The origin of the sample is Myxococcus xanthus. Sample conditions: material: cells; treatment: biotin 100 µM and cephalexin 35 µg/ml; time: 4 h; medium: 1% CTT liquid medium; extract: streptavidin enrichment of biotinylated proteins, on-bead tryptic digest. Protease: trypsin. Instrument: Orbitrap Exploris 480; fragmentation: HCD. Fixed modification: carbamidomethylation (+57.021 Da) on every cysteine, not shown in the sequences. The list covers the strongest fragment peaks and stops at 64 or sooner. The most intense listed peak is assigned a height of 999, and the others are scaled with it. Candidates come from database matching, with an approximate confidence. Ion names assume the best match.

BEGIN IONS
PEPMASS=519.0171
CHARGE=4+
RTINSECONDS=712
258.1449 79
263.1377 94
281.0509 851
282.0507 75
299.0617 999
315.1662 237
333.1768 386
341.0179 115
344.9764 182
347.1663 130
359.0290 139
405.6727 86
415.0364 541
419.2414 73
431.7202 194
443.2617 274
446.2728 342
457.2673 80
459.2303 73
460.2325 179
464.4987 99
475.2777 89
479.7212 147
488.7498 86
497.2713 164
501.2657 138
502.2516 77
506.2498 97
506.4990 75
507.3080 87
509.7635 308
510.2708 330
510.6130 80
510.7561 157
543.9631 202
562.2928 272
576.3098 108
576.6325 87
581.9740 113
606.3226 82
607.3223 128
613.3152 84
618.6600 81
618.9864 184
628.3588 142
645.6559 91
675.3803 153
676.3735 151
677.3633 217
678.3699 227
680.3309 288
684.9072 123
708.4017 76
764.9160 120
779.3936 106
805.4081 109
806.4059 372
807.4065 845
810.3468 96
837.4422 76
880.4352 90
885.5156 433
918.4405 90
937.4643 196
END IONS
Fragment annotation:
m/z 347.1663: y3
m/z 419.2414: y11(3+)
m/z 443.2617: y8(2+)
m/z 507.3080: y9(2+)
m/z 543.9631: y14(3+)
m/z 562.2928: y5
m/z 581.9740: y15(3+)
m/z 628.3588: y11(2+)
m/z 675.3803: y6
m/z 684.9072: y12(2+)
m/z 764.9160: y13(2+)
m/z 885.5156: y8
Best match: SNQNTCLNQKPIISKGDR [0.99]
Chemical formula: C84H145N29O30S
Calculated mass: 2072.0433 Da
Bonds covered: 10 of 17
Protein match: DNA-directed RNA polymerase subunit beta (rpoB, Q1D7U3)
Order not fixed by the main ion series: S1-Q3, N8-Q9, P11-I12, S14-K15, G16-R18